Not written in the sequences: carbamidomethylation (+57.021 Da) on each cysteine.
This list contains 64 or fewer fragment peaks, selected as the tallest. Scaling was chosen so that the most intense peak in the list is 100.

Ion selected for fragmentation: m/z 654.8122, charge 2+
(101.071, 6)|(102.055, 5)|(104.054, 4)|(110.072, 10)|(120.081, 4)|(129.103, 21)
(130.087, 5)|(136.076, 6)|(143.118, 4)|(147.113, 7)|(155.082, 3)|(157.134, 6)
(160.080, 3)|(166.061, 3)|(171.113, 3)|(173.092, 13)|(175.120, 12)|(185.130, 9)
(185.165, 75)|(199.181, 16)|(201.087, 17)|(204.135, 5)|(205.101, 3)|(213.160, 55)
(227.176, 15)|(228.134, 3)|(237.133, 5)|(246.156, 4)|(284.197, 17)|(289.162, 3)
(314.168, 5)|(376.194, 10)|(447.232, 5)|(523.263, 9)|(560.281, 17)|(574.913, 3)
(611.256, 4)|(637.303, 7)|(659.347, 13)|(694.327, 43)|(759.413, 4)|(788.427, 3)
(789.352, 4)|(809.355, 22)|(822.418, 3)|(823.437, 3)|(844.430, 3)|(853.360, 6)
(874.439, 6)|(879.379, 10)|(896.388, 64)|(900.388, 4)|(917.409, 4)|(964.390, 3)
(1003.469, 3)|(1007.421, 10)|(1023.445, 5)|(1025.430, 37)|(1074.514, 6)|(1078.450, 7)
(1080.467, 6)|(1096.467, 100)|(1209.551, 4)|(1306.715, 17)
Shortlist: {"VLAESDGNFSNR": 0.99}
Formula: C54H85N17O21
Monoisotopic mass: 1307.6106 Da
Explained intensity: 67%
Source protein: Trypanothione synthetase, putative (30M24.395, Q586P2)
Protein's organism: Trypanosoma brucei
Annotated peaks: y1 at 175.120 | y2 at 289.162 | y3 at 376.194 | y4 at 523.263 | y5 at 637.303 | y6 at 694.327 | y7 at 809.355 | y8 at 896.388 | y9 at 1025.430 | y10 at 1096.467 | y11 at 1209.551 | b2 at 213.160 | b3 at 284.197 | y9-H2O at 1007.421 | y10-H2O at 1078.450 | a2 at 185.165 | int(LA-CO) at 157.134 | int(AE-CO) at 173.092 | int(LA) at 185.130 | int(AE) at 201.087 | immonium E at 102.055 | immonium F at 120.081

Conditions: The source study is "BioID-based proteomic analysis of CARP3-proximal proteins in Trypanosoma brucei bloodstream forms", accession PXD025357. Sample from Trypanosoma brucei. Digestion: trypsin. Spectrometer: Q Exactive. Charge deconvolution was applied to those fragments whose charge was readable.